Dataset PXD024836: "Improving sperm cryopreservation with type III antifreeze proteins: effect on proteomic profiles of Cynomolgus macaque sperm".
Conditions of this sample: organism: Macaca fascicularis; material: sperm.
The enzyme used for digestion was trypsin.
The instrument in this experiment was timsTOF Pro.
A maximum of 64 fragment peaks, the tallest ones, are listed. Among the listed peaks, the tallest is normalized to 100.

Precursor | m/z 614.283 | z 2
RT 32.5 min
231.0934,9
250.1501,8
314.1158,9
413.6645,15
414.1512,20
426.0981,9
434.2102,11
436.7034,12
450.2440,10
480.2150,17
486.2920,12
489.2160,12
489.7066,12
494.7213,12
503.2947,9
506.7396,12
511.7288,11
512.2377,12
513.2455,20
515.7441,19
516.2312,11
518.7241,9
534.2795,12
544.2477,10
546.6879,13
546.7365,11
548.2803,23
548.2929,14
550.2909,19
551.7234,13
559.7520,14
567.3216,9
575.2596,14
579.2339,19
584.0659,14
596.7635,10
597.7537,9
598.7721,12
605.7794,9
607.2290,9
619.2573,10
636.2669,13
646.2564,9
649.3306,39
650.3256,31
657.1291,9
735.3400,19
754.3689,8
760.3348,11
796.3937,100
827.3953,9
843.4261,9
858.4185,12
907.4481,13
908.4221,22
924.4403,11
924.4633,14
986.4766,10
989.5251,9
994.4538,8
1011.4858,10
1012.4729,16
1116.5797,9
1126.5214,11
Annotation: 548.2803 is y4; 649.3306 is y5; 796.3937 is y6; 924.4633 is y7; 1011.4858 is y8; 1126.5214 is y9; 579.2339 is b5; 907.4481 is y7-NH3; 994.4538 is y8-NH3; 414.1512 is b4-H2O; 605.7794 is precursor-NH3++
Leading candidate: TDSQFTELMR
Chance of being right: 0.99
Other possibilities: none
Modified residues: none | Elemental formula: C51H82N14O19S | Monoisotopic mass: 1226.5601 Da | Share of listed intensity explained: 29% | Bonds covered: 6 of 9 | Termini: one end was not made by the enzyme | Order not fixed by the main ion series: E7-R10